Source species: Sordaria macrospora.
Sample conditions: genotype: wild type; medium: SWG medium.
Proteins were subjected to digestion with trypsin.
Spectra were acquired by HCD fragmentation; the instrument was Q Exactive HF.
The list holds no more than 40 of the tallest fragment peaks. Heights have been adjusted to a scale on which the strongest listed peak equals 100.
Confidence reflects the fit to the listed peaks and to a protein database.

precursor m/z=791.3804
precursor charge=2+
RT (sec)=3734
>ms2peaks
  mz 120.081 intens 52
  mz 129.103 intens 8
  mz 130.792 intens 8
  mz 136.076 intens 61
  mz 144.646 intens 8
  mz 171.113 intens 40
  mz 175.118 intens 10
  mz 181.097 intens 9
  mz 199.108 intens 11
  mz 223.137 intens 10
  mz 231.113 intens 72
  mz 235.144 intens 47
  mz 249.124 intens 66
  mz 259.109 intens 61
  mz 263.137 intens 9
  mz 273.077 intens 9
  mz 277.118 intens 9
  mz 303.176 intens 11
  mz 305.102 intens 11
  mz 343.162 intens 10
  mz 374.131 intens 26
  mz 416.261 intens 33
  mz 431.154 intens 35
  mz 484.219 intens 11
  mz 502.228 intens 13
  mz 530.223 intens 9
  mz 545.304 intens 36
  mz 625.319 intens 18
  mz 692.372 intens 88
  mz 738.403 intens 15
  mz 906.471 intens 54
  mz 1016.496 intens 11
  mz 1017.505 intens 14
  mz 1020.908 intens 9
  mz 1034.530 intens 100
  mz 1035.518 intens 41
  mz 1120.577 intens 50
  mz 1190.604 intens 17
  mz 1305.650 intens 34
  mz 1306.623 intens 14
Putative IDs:
1. EFDGVQDVFELQR (very high)
Chemical formula: C70H104N18O24
Theoretical neutral mass: 1580.7471 Da
Precursor mass error: -0.5 ppm
Intensity explained: 58%
Backbone bonds with an ion: 9 of 12
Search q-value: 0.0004
Protein: Cytochrome c oxidase subunit 6, mitochondrial (SMACR_06640, A0A8S8ZNE6)
Position in protein: 58-70
Neutral mass: 1580.746 Da
Fragment annotation:
120.081	imm(F)
175.118	y1
249.124	a2
259.109	b2-18
277.118	b2
303.176	y2
343.162	internal VQD
374.131	b3-18
416.261	y3
431.154	b4-18
530.223	b5-18
545.304	y4
692.372	y5
906.471	y7
1017.505	y8-17
1034.530	y8
1190.604	y10
1305.650	y11